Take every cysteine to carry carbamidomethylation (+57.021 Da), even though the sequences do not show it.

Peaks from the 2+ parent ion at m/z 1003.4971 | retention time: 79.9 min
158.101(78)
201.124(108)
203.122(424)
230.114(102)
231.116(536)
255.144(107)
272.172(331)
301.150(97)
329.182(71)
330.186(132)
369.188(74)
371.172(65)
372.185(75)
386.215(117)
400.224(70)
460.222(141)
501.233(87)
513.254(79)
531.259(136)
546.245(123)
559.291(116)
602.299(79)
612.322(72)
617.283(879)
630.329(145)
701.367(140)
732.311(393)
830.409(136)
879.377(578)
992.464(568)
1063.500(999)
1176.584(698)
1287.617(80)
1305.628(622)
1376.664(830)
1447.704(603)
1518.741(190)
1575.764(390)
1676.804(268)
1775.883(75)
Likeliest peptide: MVVTGAAAEIALFDACNPR (confidence 99%)
Mods: only the fixed ones; Elemental formula: C86H140N24O27S2; Theoretical neutral mass: 2004.9761 Da; Precursor mass error: +1.8 ppm; Explained intensity: 93%; Bond coverage: 16 of 18; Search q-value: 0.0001; Protein: Platelet-derived growth factor (PDGF) family profile domain-containing protein (DPMN_116218, A0A9D4QTC7); Location: 66-84; Neutral mass: 2004.980 Da; Residues the ladder does not order: M1-V2, P18-R19
Annotation: 272.17 [y2], 386.22 [y3], 546.25 [y4], 617.28 [y5], 732.31 [y6], 879.38 [y7], 992.46 [y8], 1063.50 [y9], 1176.58 [y10], 1305.63 [y11], 1376.66 [y12], 1447.70 [y13], 1518.74 [y14], 1575.76 [y15], 1676.80 [y16], 1775.88 [y17], 231.12 [b2], 330.19 [b3], 559.29 [b6], 630.33 [b7], 701.37 [b8], 830.41 [b9], 255.14 [y2-NH3], 369.19 [y3-NH3], 1287.62 [y11-H2O], 612.32 [b7-H2O], 203.12 [a2], 201.12 [internal VT], 230.11 [internal TGA], 301.15 [internal TGAA], 329.18 [internal VTGA]

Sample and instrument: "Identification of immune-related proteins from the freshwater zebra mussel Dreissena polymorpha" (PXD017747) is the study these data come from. The sample under study is from Dreissena polymorpha. Cleaved with trypsin. Run on Q Exactive HF.